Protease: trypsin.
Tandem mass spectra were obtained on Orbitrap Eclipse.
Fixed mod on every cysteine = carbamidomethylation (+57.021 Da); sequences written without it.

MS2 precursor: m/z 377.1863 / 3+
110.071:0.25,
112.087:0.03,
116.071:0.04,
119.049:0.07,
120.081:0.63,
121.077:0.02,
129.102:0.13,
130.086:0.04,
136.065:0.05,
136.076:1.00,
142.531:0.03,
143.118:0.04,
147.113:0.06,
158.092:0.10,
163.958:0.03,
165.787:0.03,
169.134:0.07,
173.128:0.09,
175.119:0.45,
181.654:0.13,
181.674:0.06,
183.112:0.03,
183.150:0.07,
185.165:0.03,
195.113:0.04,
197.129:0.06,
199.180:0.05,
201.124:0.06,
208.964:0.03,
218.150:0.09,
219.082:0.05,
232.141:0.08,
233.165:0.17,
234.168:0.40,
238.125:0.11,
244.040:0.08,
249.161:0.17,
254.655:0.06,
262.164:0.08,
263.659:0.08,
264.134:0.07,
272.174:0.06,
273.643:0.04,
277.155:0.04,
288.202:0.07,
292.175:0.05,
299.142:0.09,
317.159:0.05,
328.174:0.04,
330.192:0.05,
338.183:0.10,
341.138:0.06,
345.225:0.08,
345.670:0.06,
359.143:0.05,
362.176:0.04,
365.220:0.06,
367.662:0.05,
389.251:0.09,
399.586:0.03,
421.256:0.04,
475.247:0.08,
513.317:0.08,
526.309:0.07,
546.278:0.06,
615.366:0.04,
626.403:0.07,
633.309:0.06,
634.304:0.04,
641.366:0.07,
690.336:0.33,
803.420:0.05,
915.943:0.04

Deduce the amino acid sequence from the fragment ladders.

Precursor neutral mass is 1128.537 Da (m/z 377.1863, charge state 3+).

y ions: C-terminus first, starting mass water plus a proton (19.018):
y1 175.119: +156.101 = R
y2 338.183: +163.064 = Y
y3 475.247: +137.064 = H
y4 546.278: +71.031 = A
y5 633.309: +87.031 = S
y6 690.336: +57.027 = G
y7 803.420: +113.084 = L/I
Step from the final y ion to the whole peptide (MH+): 326.12 = a mass that would fit Y + Y

So far the sequence reads {326.12}LGSAHYR, with masses in place of the unread parts. L = Leu or Ile.

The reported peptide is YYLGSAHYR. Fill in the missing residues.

YY weighs 326.127, for the gap of 326.12.
Peptide mass: 1128.535 Da (calculated).

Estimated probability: 0.99
Marked peaks:
- imm(H), 110.071
- imm(R-NH3), 112.087
- imm(Y), 136.076
- y1-NH3, 158.092
- y1, 175.119
- y3^2, 238.125
- y4^2, 273.643
- a2, 299.142
- y5^2, 317.159
- y2, 338.183
- y6^2, 345.670
- y3, 475.247
- y4, 546.278
- y5, 633.309
- y6, 690.336
- y7, 803.420